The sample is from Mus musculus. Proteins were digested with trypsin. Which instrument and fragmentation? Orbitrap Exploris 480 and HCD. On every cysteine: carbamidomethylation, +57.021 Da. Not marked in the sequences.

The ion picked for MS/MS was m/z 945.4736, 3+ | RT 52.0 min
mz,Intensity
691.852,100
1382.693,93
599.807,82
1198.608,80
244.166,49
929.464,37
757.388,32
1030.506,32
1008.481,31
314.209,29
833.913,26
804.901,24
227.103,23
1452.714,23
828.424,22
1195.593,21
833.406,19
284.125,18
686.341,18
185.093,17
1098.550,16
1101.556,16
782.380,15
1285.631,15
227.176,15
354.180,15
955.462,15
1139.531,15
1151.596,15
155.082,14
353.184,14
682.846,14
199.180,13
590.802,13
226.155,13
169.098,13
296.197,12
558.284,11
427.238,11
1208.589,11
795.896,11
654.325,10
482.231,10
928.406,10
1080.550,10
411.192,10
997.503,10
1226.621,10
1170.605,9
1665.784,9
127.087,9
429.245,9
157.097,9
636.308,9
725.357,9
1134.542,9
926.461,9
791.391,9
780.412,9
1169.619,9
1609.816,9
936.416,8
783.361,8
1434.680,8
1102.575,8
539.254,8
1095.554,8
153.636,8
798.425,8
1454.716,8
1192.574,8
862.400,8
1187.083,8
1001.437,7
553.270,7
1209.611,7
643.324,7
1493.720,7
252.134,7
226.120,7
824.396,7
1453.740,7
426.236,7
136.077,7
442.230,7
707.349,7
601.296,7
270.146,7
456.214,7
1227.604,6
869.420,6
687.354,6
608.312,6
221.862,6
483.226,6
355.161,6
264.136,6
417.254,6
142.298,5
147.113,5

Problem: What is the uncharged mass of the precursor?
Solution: First m/z − 1.00728, then × 3: 2833.399 Da.

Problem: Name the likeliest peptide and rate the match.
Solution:
1. LLSMPGAQGAATAGPEPSPATTAAQEGQPK - 0.99

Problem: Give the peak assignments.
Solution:
127.09 int PG-CO
147.11 y1
155.08 int PG
157.10 int PS-CO
169.10 int PA
185.09 int PS
199.18 a2
226.12 int QP
226.16 y2-H2O
227.10 int PE
227.18 b2
244.17 y2
252.13 int PAT-H2O
270.15 int PAT
284.13 int GPE
296.20 b3-H2O
314.21 b3
353.18 int PSPA
354.18 int PGAQ
355.16 int AGPE
427.24 b4-H2O
429.25 y4
442.23 int PATTA
558.28 y5
590.80 y12-H2O(2+)
599.81 y12(2+)
643.32 y13(2+)
682.85 y14-H2O(2+)
686.34 y6
691.85 y14(2+)
757.39 y7
780.41 b8-H2O
795.90 y16-H2O(2+)
798.43 b8
804.90 y16(2+)
824.40 y17-H2O(2+)
828.42 y8
833.41 y17(2+)
833.91 y17(2+) 13C
926.46 b10
929.46 y9
997.50 b11
1030.51 y10
1080.55 b12-H2O
1098.55 b12
1101.56 y11
1151.60 b13-H2O
1169.62 b13
1187.08 y26-NH3(2+)
1195.59 y26(2+)
1198.61 y12
1208.59 b14-H2O
1209.61 b14-NH3
1226.62 b14
1285.63 y13
1382.69 y14
1434.68 b16-H2O
1452.71 b16
1493.72 y15-H2O
1665.78 y17

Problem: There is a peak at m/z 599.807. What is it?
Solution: m/z: 599.807 | Ion: y12(2+) | Description: the last 12 residues (PATTAAQEGQPK), charge 2+

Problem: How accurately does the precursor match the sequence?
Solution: Taking 945.4712 as the calculated m/z, the error equals +2.6 ppm.

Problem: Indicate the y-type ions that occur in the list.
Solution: y1, y2, y4, y5, y6, y7, y8, y9, y10, y11, y12, y13, y14, y16, y17 and y26.